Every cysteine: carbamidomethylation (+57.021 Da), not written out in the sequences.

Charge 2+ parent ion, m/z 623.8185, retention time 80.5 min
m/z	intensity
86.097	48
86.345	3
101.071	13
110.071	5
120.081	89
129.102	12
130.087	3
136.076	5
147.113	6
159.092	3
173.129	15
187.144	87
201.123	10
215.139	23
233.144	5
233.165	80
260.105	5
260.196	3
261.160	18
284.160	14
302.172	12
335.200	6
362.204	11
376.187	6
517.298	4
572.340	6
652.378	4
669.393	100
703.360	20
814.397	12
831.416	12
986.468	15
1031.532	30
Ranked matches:
1) FLDSDPPINTK: 0.99
Monoisotopic mass: 1245.6241 Da
Precursor mass error: -1.3 ppm
Intensity explained: 56%
Bonds covered: 6 of 10
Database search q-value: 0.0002
Organism: Caenorhabditis elegans
Observed mass: 1245.622 Da
Residues whose order the peaks leave open: F1-L2, S4-D5, P7-I8, N9-T10
Peaks accounted for: 669.39 is y6, 120.08 is imm F, 233.17 is a2, 86.10 is imm L/I, 261.16 is b2, 129.10 is y1-H2O, 362.20 is y3, 147.11 is y1, 572.34 is y5, 335.20 is y6²⁺, 376.19 is b3, 130.09 is y1-NH3

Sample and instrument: Organism of origin: Caenorhabditis elegans. Recorded for this sample: material: whole animals, neuronal proteins labelled by TurboID; genotype: pan-neuronal pkc-1(A160E) gain of function; pan-neuronal TurboID; time: young adult; extract: streptavidin-enriched proteins, total peptides. Proteolysis: trypsin. Acquired on Q Exactive HF with HCD.